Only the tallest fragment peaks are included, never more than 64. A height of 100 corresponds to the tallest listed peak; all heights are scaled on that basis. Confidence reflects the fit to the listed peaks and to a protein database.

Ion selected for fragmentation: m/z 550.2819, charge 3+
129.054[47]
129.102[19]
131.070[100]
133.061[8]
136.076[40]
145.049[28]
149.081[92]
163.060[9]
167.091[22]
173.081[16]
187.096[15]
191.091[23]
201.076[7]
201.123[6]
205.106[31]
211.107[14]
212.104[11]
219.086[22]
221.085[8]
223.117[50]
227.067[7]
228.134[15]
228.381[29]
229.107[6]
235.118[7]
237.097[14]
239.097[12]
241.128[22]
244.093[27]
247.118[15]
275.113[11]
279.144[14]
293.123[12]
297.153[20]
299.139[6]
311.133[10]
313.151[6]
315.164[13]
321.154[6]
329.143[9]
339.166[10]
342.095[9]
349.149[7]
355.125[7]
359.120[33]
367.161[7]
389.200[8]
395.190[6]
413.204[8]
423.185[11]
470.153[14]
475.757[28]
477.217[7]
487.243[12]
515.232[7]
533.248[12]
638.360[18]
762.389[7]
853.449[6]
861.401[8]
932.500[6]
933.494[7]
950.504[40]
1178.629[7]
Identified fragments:
638.360,y6
853.449,y8
950.504,y9
475.757,y9 2+
1178.629,y11
228.134,b2
932.500,y9-H2O
211.107,b2-NH3
315.164,a3
Likeliest peptide: VQDQDLPNTPHSKAV
Estimated probability: 90%
Close rivals: none
Modified residues: none; Chemical formula: C70H113N21O25; Theoretical neutral mass: 1647.8216 Da; Error: +1.3 ppm; Cleavages seen: 5 of 14; From protein: Desmocollin-1 (DSC1, Q08554); Protein's organism: Homo sapiens; Precursor neutral mass: 1647.824 Da; Termini: one end was not made by the enzyme; Residues the ladder does not order: V1-Q2, D3-Q4, D5-L6, N8-T9, P10-V15

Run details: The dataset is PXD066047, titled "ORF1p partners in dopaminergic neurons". Species listed for the study: Homo sapiens and Mus musculus. Sample details: material: differentiated dopaminergic neurons. The protein sample was treated with trypsin for digestion. For these measurements the instrument was Orbitrap Exploris 480 and fragmentation was done by HCD.